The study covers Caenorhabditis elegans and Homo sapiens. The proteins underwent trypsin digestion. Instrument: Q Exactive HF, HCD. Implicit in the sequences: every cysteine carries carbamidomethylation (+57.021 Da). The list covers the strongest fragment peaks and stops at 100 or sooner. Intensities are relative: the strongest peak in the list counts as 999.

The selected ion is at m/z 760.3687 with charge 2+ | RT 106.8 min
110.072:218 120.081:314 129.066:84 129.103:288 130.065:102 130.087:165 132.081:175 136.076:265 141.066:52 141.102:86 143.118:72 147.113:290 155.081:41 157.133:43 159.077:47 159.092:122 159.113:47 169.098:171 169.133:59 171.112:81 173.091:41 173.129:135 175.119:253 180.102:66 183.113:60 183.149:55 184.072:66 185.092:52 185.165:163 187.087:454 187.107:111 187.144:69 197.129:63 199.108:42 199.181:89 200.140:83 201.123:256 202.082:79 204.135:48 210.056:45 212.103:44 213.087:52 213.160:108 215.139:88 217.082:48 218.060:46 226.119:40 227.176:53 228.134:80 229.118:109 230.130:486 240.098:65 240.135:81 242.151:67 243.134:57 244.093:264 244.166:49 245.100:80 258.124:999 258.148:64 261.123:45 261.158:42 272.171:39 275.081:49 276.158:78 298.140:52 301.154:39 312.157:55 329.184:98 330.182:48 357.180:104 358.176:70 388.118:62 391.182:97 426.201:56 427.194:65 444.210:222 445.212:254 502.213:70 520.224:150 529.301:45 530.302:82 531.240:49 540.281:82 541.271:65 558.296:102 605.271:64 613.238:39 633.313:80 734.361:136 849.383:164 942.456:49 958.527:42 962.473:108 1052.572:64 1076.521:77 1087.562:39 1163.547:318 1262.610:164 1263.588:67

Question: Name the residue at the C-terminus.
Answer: K (lysine).

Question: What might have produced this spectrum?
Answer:
  AWVSNLDTIEDEK 0.99

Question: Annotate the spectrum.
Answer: 258.124 b2 | 230.130 a2 | 1163.547 y10 | 147.113 y1 | 129.103 y1-H2O | 444.210 internal-NLDT | 130.087 y1-NH3 | 1262.610 y11 | 849.383 y7 | 520.224 y4 | 734.361 y6 | 159.092 immonium W | 962.473 y8 | 391.182 y3 | 633.313 y5 | 276.158 y2 | 1076.521 y9 | 502.213 y4-H2O | 258.148 y2-H2O

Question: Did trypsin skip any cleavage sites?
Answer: Count: 0.